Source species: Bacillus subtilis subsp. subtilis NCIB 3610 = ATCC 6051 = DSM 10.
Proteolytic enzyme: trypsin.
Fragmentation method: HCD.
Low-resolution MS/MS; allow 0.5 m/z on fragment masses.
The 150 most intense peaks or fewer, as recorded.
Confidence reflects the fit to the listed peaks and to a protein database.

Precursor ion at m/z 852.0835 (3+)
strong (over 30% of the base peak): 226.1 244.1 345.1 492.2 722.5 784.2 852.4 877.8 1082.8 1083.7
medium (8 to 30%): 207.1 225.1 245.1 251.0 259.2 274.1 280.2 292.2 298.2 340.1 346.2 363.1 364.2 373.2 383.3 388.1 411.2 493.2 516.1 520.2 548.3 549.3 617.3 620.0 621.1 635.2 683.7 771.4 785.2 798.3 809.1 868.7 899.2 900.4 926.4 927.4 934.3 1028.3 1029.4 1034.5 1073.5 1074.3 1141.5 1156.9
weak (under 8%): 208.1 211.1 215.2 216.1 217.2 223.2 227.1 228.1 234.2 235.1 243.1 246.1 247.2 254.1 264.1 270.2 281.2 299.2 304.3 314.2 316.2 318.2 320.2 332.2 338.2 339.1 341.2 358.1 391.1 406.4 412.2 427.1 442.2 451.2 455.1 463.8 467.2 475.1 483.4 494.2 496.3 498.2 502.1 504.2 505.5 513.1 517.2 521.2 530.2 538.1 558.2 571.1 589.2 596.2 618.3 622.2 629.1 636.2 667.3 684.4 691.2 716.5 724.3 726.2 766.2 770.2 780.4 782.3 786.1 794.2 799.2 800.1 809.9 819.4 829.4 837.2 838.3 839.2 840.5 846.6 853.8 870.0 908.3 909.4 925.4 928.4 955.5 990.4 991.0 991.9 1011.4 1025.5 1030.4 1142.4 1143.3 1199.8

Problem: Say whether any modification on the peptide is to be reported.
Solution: None.

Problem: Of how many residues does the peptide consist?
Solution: It contains 22 residues.

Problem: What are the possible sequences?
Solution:
- VGSFPSILHSYKPLEDYEGMER: very strong

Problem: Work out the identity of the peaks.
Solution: b(3)-H2O 226.1, b(3) 244.1, b(4)-H2O 373.2, b(4) 391.1, y(4) 492.2, y(4) isotope 493.2, y(10)^2 620.0, y(11)^2 683.7, y(18)^3 722.5, y(6) 784.2, y(6) isotope 785.2, y(13)^2 809.1, y(14)^2 877.8, y(7) 899.2, y(7) isotope 900.4, y(15)^2 934.3, y(8) 1028.3, y(8) isotope 1029.4, y(18)^2 1082.8, y(9) 1141.5, y(9) isotope 1142.4

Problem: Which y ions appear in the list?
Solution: y4, y6, y7, y8, y9, y10, y11, y13, y14, y15 and y18.

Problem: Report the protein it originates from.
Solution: Actin-like segregation protein (alfA, S5DTP8), residues 26 to 47.